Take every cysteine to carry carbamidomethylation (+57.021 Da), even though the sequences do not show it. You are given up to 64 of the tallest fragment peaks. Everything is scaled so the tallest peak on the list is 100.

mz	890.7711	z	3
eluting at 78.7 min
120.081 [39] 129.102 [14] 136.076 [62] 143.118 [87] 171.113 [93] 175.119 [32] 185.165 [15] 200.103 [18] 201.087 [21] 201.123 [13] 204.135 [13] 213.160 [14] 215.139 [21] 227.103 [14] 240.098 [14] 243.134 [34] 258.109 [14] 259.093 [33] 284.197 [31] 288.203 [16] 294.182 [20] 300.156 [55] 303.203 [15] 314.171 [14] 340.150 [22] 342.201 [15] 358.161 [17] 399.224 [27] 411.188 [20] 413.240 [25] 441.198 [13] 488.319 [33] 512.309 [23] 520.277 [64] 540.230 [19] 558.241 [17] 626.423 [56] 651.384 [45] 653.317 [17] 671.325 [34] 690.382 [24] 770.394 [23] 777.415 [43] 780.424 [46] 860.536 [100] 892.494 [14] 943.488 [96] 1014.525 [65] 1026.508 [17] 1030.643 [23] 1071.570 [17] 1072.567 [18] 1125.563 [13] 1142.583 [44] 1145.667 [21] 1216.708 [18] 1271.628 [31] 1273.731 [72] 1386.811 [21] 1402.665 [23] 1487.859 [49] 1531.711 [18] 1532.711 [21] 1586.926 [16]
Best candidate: EEVAELVAQGIEMEQAYEYSLIR (confidence 99%)
Modifications: none; Elemental formula: C117H184N28O41S; Mass error: +0.8 ppm; Intensity explained: 46%; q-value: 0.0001; Protein's organism: Dehalobacter restrictus; Precursor neutral mass: 2669.291 Da
Peak labels:
* 136.076 = imm. Y
* 175.119 = y1
* 259.093 = b2
* 284.197 = int(LVA)
* 288.203 = y2
* 300.156 = int(EVA)
* 314.171 = int(AEL)
* 340.150 = b3-H2O
* 342.201 = int(ELV)
* 358.161 = b3
* 411.188 = b4-H2O
* 413.240 = int(VAEL)
* 488.319 = y4
* 540.230 = b5-H2O
* 558.241 = b5
* 651.384 = y5
* 653.317 = b6-H2O
* 671.325 = b6
* 770.394 = b7
* 780.424 = y6
* 943.488 = y7
* 1014.525 = y8
* 1026.508 = b10
* 1125.563 = y9-NH3
* 1142.583 = y9
* 1271.628 = y10
* 1402.665 = y11
* 1531.711 = y12
* 1532.711 = y12 isotope

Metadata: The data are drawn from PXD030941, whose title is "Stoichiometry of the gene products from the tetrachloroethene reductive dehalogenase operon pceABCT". The sample derives from Dehalobacter restrictus. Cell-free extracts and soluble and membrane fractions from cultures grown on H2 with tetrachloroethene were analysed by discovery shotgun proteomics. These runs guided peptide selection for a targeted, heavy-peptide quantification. Cleaved with trypsin. Tandem mass spectra were obtained on Orbitrap Exploris 480 by means of HCD fragmentation.